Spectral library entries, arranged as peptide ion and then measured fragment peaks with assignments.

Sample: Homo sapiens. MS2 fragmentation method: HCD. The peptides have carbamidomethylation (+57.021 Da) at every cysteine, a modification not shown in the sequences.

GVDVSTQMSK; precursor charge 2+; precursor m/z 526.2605
110.07 2
127.09 2
129.10 100 a2
130.09 3 y1-NH3
147.11 4 y1
152.07 2
157.10 37 b2
169.10 2 int VS-H2O
171.08 2
183.15 3
187.11 30 int VS
200.14 2
211.15 2
215.10 8 int VD
216.14 3 y2-H2O
230.12 4 int TQ
234.15 9 y2
272.13 47 b3
299.14 5 int STQ-H2O
302.14 3 int DVS
317.15 7 int STQ
325.19 2
326.17 3
341.15 2
343.20 5 a4
347.14 1 int QMS
359.16 2
365.19 15 y3
371.20 2 b4
385.18 2
448.19 3 int STQM
475.24 4 y4-H2O
476.22 6 y4-NH3
493.25 5 y4
513.24 2
517.22 2
535.23 2
594.30 12 y5
628.28 5
645.31 2
662.29 2
663.32 6 y6-H2O
681.33 60 y6
697.39 4
780.40 19 y7
860.40 1
877.41 3 y8-H2O
878.41 3 y8-H2O M+1
895.43 34 y8
Chance of being right: 99%

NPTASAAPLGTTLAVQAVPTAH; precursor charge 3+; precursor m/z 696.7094
156.08 43 y1
167.08 3
171.11 3 int LG
181.10 4 int PT-H2O
185.09 4
185.13 3 int LA
187.14 3 int TL-CO
195.08 3 b2-NH3
197.13 3 int VP
199.11 4 int PT
212.10 14 b2
215.14 5 int TL
224.10 5
227.11 27 y2
228.13 4 int VQ
229.12 3
252.13 10 int PTA-H2O
270.15 4 int PTA
288.16 3
295.14 5 b3-H2O
299.17 17 int AVQ
328.16 8 y3
338.15 5
348.17 4
351.20 10
355.68 4
366.18 9 b4-H2O
369.22 4 int PLGT
370.21 4 int AVQA
384.19 4 b4
407.20 11 y4-H2O
425.21 100 y4
434.24 3
452.25 4
482.25 4
491.26 4
507.22 4
523.77 37
524.28 39 y5
532.77 26
542.26 5 b6
578.26 3
589.32 15
595.32 16 y6
596.27 4 b7-NH3
613.29 34 b7
625.34 3
633.84 5
660.84 3
681.36 3
705.37 3 y7-H2O
706.36 17 y7-NH3
723.39 5 y7
724.38 4
822.45 19 y8
823.44 13 b9
880.45 9 b10
893.48 10 y9
963.49 9 b11-H2O
981.51 4 b11
1046.53 5
1064.54 11 b12-H2O
1323.38 3
1731.46 4
Chance of being right: 99%

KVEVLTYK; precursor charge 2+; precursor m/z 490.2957
120.08 4
129.05 3
129.10 100 y1-H2O
130.09 13 y1-NH3
136.08 19 immonium Y
147.11 19 y1
148.33 2
157.08 6
158.91 2
168.28 2
171.15 6
179.38 2
183.15 14
187.11 3
211.14 3 b2-NH3
217.22 3
228.17 5 b2
229.12 5 int VE
239.09 3
240.17 6
249.16 7
250.99 5
272.97 37
281.15 3
294.95 3
306.99 3
310.18 17 y2
317.26 3
328.19 4 int VEV
340.19 4 b3-NH3
342.20 3 int EVL
357.21 5 b3
391.92 5
393.21 5
411.22 14 y3
455.56 4
464.95 4
481.78 54 precursor-NH3 2+
482.78 5
499.76 4
524.31 5 y4
623.38 20 y5
653.40 5
705.39 14
734.41 7 y6-H2O
752.42 66 y6
833.48 5 b7
851.49 64 y7
Chance of being right: 99%

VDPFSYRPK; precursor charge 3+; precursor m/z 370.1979
111.04 1
120.08 13 immonium F
124.08 1
124.88 1
129.05 4
129.10 2 y1-H2O
136.08 1 immonium Y
142.09 2
143.12 4
147.07 1
167.06 1
169.10 21
173.13 1
185.09 7 int DP-CO
187.11 22 a2
207.11 2 int FS-CO
213.09 4 int DP
215.10 18 b2
217.13 33 int PF-CO
235.11 1 int FS
244.17 5 y2
245.13 10 int PF
267.00 1
268.98 8
283.03 2
285.01 65
295.01 2
298.83 10 y7 3+
299.06 3
303.02 4
303.14 1
305.99 1
323.67 1
325.68 2 y5 2+
326.16 1
332.16 2 int PFS
339.04 2
342.14 1
355.07 100
360.15 2 int DPF
373.08 5
383.70 3
399.22 7 y6 2+
400.27 2 y3
407.20 5 int SYR
435.23 1
438.74 5 y7-H2O 2+
447.74 29 y7 2+
505.26 3 y8 2+
522.27 7
554.27 3 int FSYR
563.33 13 y4
632.35 2 y5-H2O
633.34 4 y5-NH3
650.36 70 y5
669.34 5
766.38 1
779.42 3 y6-H2O
780.41 3 y6-NH3
797.43 49 y6
Chance of being right: 99%

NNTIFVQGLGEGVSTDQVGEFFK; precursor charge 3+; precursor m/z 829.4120
120.08 10 immonium F
129.10 15 y1-H2O
130.09 5 y1-NH3
147.11 16 y1
159.08 4 int GE-CO
183.11 3
187.07 21 int GE
189.09 4 int ST
212.07 9 b2-NH3
228.13 4 int VQ
229.09 35 b2
244.09 28 int DQ
294.18 16 y2
297.16 3
299.17 3 int QGL
312.13 41 b3-H2O
315.16 3
330.14 24 b3
339.17 4
357.18 5 int GLGE
375.20 3 int FVQ
414.20 3 int QVGE
425.21 32 b4-H2O
441.25 24 y3
443.22 13 b4
485.23 4 y8 2+
509.99 3
545.31 4
570.29 10 y4
572.28 5 b5-H2O
573.26 4 b5-NH3
590.29 10 b5
624.29 3
626.34 3
627.31 53 y5
641.33 3
655.30 3
671.35 10 b6-H2O
672.34 15 b6-NH3
689.36 10 b6
726.38 23 y6
800.40 4 b7-NH3
818.44 5
837.41 13 y7-NH3
854.44 15 y7
856.44 5 b8-H2O
857.42 6 b8-NH3
874.43 11 b8
877.38 3
969.47 33 y8
970.49 18 b9-NH3
987.52 10 b9
1070.51 35 y9
1104.49 9
1121.54 4
1122.53 4
1139.55 4 y10-H2O
1157.55 100 y10
1212.60 4 b12-H2O
1256.61 10 y11
1313.64 24 y12
1314.63 9
1499.69 20 y14
2324.36 3
Chance of being right: 99%